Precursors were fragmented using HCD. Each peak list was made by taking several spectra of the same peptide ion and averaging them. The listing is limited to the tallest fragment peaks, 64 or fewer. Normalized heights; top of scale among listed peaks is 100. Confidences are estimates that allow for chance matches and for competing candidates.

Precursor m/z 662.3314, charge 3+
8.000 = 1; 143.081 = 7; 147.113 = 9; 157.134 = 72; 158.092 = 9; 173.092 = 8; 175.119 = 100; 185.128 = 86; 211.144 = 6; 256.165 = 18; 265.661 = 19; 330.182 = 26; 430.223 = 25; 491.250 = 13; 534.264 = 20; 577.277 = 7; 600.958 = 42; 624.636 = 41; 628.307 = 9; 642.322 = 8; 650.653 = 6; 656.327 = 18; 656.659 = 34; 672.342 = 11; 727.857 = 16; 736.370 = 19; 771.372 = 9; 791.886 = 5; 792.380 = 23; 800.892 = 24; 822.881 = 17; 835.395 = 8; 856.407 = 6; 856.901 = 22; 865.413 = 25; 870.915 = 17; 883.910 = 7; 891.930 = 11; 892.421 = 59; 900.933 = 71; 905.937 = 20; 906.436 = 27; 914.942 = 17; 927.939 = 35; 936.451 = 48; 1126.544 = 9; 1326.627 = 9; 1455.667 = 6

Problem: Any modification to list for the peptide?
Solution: No.

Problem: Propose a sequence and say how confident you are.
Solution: LAAEEQAQREAEEQARR
Assignment confidence: 0.99

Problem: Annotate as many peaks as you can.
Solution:
143.081,int(AA)
157.134,a2
158.092,y1-17
175.119,y1
185.128,b2
256.165,b3
265.661,y4^2
330.182,y5^2
430.223,y7^2
577.277,y14^3
600.958,y15^3
624.636,y16^3
628.307,y10-17^2
656.327,precursor-18^3
656.659,precursor-17^3
672.342,y11^2
727.857,y12-17^2
736.370,y12^2
771.372,y6-17
791.886,y13-18^2
800.892,y13^2
856.407,y14-18^2
856.901,y14-17^2
865.413,y14^2
891.930,y15-18^2
892.421,y15-17^2
900.933,y15^2
905.937,b16^2
906.436,b16^2+i
927.939,y16-17^2
936.451,y16^2
1126.544,b10
1326.627,b12
1455.667,b13